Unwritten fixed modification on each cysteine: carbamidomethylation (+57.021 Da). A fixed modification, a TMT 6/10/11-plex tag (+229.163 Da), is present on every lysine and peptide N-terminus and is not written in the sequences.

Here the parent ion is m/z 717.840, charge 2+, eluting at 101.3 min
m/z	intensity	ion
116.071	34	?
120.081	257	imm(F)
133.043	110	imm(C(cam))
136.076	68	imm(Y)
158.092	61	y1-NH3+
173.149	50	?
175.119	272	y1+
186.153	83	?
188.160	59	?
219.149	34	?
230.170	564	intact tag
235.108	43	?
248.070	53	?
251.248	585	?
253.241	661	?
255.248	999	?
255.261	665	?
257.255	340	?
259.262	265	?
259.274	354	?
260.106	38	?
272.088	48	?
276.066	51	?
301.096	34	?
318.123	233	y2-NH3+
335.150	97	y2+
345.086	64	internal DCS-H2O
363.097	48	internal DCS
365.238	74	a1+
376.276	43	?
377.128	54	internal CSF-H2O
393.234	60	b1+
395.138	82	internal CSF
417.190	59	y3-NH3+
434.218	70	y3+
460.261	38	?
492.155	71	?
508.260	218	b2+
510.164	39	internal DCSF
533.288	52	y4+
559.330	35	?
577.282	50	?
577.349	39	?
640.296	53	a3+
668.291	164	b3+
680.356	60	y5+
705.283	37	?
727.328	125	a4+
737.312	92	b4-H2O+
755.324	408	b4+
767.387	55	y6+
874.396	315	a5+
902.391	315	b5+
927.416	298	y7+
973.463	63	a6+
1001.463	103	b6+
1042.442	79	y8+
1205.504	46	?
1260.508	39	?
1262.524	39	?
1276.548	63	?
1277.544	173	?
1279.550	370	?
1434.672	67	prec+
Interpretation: YDCSFVVCR
Assignment confidence: 99%
Lower-ranked matches: n/a
Modified residues: only the fixed ones | Elemental formula: C59[13C]4H96N15[15N]O18S2 | Calculated mass: 1433.6634 Da | Bonds covered: 8 of 8 | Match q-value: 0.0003 | Observed mass: 1433.665 Da | Order taken from the database: none

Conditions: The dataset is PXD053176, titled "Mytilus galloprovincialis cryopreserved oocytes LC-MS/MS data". Organism: Mytilus galloprovincialis. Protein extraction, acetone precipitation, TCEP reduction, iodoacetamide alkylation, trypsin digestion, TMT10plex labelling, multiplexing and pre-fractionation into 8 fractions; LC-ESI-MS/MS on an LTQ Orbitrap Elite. Experimental condition: material: oocytes; multiplexed conditions: seawater control, DMSO 1.5 M, ethylene glycol 1.5 M, each cryoprotectant with flash freezing or monitored slow freezing; fraction: 4. Proteolysis was carried out with trypsin. For these measurements the instrument was LTQ Orbitrap Elite.